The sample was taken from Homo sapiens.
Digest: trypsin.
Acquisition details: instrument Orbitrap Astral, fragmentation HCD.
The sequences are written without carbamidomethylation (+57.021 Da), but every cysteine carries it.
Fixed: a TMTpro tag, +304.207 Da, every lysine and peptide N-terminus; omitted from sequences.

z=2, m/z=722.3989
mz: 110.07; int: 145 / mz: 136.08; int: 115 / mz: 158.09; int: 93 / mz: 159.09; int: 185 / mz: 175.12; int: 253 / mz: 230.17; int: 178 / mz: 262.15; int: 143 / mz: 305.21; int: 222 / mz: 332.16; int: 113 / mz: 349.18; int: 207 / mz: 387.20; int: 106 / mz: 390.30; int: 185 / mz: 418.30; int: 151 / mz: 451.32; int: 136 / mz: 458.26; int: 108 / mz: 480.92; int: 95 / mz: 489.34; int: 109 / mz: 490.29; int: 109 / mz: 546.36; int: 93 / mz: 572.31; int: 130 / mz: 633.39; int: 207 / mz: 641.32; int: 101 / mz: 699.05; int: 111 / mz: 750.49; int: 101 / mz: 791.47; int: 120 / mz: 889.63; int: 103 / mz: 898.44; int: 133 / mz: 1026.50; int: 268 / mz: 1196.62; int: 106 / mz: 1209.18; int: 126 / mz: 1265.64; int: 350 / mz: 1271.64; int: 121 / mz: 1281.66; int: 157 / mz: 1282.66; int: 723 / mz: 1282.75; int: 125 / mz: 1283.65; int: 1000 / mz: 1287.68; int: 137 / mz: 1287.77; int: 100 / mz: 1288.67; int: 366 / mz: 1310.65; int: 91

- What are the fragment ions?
  175.12 is y1, 262.15 is y2, 349.18 is y3, 898.44 is y7, 1026.50 is y8, 418.30 is b1, 546.36 is b2, 633.39 is b3, 158.09 is y1-17, 332.16 is y3-17, 390.30 is a1, 387.20 is internal-SWL, 136.08 is imm(Y), 159.09 is imm(W), 305.21 is intact tag

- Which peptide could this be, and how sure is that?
  LQSWLYSSR [99%]

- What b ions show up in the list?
  b1, b2 and b3.

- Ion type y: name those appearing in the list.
  y1, y2, y3, y7 and y8.

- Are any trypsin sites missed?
  No missed sites.

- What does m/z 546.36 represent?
  At m/z 546.36 the ion is b2, which denotes the first 2 residues (LQ), charge 1+.